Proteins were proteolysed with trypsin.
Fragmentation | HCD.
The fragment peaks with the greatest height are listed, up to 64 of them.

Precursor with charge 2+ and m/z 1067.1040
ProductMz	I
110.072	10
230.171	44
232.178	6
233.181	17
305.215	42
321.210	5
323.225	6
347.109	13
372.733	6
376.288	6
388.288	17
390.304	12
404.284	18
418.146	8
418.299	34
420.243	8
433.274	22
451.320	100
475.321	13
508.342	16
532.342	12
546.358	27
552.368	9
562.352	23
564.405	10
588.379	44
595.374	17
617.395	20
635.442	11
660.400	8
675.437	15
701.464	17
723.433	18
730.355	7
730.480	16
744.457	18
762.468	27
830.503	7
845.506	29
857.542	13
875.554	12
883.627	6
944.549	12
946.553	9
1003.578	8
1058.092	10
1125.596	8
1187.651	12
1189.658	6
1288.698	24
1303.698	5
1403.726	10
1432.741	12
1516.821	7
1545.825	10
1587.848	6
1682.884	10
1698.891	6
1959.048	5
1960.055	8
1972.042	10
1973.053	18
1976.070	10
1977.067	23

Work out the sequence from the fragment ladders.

The precursor ion at m/z 1067.1040 carries charge 2+, so its neutral mass is 2132.193 Da.

y ladder, read from the C-terminal end, beginning with water plus a proton (19.018):
y1 451.320: +432.302 = K(+304.21)
y2 588.379: +137.059 = H
y3 701.464: +113.085 = L/I
y4 830.503: +129.039 = E
y5 944.549: +114.046 = N
y7 1187.651: +243.102 = possibly D + Q, or E + N, or G + W (order not shown)
y8 1288.698: +101.047 = T
y9 1403.726: +115.028 = D
y10 1516.821: +113.095 = L/I
y11 1587.848: +71.027 = A
MH+ minus the last y ion: 545.35 = possibly L/I + Q, after taking off the terminal +304.21 (order not shown)

b series, read from the N-terminus, beginning at a proton (1.007):
b1 418.299: +417.292 = L/I with the terminal +304.21
b2 546.358: +128.059 = Q
b3 617.395: +71.037 = A
b4 730.480: +113.085 = L/I
b5 845.506: +115.026 = D
b6 946.553: +101.047 = T
b7 1003.578: +57.025 = G
b8 1189.658: +186.080 = W
b9 1303.698: +114.040 = N
b10 1432.741: +129.043 = E
b11 1545.825: +113.084 = L/I
b12 1682.884: +137.059 = H
Delta (MH+ - H2O - last b): 432.31 = K(+304.21)

The peptide that matches is [TMTpro]-LQALDTGWNELHK[TMTpro], with a calculated mass of 2132.188 Da. The mass differences alone cannot distinguish L from I.

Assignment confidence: firm, 99%
Peak identities: {"immonium H": 110.07, "cleaved tag": 305.22, "a1": 390.30, "b1": 418.30, "y1": 451.32, "b2": 546.36, "y2": 588.38, "b3": 617.40, "y3": 701.46, "b4": 730.48, "y4": 830.50, "b5": 845.51, "y5": 944.55, "b6": 946.55, "b7": 1003.58, "p-H2O 2+": 1058.09, "y7": 1187.65, "b8": 1189.66, "y8": 1288.70, "b9": 1303.70, "y9": 1403.73, "b10": 1432.74, "y10": 1516.82, "b11": 1545.83, "y11": 1587.85, "b12": 1682.88, "y12-NH3": 1698.89}